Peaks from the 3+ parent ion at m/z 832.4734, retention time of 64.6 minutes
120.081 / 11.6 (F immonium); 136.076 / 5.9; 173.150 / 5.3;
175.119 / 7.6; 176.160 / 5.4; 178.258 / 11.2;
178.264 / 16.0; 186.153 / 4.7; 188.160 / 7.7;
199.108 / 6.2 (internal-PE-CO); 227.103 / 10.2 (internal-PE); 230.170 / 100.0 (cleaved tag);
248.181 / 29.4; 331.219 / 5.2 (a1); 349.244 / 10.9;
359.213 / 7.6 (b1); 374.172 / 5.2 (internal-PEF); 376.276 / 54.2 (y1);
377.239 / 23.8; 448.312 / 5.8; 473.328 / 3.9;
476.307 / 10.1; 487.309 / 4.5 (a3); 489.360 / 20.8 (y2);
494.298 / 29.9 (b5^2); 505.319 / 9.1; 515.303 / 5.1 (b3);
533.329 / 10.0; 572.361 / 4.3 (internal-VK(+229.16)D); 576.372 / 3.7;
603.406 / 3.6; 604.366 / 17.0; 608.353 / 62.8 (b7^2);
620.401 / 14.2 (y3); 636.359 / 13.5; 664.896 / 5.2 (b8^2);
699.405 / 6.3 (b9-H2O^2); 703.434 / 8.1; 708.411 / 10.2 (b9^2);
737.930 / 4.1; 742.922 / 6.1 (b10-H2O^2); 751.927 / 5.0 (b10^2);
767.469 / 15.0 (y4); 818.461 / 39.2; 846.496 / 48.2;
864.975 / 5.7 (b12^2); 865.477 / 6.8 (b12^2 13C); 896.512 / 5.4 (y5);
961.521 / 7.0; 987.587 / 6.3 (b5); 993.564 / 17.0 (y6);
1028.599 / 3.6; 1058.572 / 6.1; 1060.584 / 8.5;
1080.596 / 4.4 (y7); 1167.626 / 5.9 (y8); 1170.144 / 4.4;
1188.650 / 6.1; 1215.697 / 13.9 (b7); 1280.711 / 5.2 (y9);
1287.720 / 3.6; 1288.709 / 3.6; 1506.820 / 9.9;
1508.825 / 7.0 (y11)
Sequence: (+229.16)-EGVK(+229.16)DIDISSPEFMIK(+229.16)
Reliability: firm, 99%
Runners-up: none
Monoisotopic mass: 2494.3961 Da | Precursor error: +0.9 ppm | Share of listed intensity explained: 57% | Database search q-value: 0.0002 | Residues the ladder does not order: G2-V3, K4-D5, I6-D7

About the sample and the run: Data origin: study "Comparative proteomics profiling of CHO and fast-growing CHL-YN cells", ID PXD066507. The sample analysed here came from Cricetulus griseus. Sample details: tmt channels: CHO-K1-IgG cells, CHL-YN-IgG cells, lung tissue (triplicates); fraction: 12. The protease used was trypsin. MS instrument: Orbitrap Fusion Lumos | fragmentation: HCD.